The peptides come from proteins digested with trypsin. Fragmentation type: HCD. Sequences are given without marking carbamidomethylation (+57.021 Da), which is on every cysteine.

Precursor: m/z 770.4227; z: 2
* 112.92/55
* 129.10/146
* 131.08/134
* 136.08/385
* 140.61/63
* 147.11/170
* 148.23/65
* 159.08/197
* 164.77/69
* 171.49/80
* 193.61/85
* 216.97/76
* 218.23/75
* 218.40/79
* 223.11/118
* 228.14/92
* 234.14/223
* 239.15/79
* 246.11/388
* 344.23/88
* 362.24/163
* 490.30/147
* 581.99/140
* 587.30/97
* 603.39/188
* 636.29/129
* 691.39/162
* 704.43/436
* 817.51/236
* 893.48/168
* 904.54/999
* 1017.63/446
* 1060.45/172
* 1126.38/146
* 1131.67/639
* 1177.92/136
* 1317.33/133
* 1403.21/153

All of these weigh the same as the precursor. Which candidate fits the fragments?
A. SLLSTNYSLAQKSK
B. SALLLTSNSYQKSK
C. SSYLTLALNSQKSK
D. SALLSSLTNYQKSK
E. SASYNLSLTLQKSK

Option E: SASYNLSLTLQKSK. The b and y ions that match come to 4 for A, 6 for B, 4 for C, 6 for D and 14 for E.

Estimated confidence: near certain
Interpreted peaks: y8 = 904.54, y10 = 1131.67, y9 = 1017.63, y6 = 704.43, b3 = 246.11, immonium Y = 136.08, y7 = 817.51, y2 = 234.14, b2 = 159.08, y5 = 603.39, y1 = 147.11, y3 = 362.24, y12 2+ = 691.39, y4 = 490.30, y1-H2O = 129.10, a2 = 131.08, b6 = 636.29, int(NL) = 228.14, y3-H2O = 344.23